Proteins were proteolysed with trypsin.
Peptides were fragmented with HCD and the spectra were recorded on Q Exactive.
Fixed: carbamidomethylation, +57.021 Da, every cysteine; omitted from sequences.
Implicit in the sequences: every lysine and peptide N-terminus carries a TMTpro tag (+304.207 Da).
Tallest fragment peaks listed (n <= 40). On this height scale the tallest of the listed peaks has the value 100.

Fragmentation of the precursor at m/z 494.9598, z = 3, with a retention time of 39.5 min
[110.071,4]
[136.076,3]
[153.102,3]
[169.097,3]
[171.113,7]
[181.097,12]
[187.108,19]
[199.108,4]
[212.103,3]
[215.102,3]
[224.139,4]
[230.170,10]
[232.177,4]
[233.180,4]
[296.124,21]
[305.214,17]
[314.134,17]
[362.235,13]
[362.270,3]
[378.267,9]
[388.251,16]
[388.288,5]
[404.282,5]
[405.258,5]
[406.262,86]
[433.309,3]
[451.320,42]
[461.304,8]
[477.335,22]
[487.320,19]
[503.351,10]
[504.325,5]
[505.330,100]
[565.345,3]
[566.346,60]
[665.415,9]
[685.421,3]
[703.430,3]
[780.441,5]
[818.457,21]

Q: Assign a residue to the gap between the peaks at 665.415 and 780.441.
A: Gap of 115.026 observed, consistent with residue mass 115.027 for aspartate (D).

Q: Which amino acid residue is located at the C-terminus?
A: Lysine, K.

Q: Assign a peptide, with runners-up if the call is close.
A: TVPTDVDK [very high]

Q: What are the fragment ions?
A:
  171.113 int. PT-CO
  181.097 int. PT-H2O
  187.108 int. DV-CO
  199.108 int. PT
  215.102 int. DV
  296.124 int. PTD-H2O
  305.214 intact tag
  314.134 int. PTD
  378.267 a1
  406.262 b1
  433.309 y1-H2O
  451.320 y1
  477.335 a2
  487.320 b2-H2O
  505.330 b2
  566.346 y2
  665.415 y3
  685.421 b4-H2O
  703.430 b4
  780.441 y4
  818.457 b5

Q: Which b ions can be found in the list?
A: b1, b2, b4 and b5.

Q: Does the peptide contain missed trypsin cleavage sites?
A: Missed sites: 0.

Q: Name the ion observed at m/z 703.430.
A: The ion at m/z 703.430 is b4, corresponding to the first 4 residues (TVPT), charge 1+.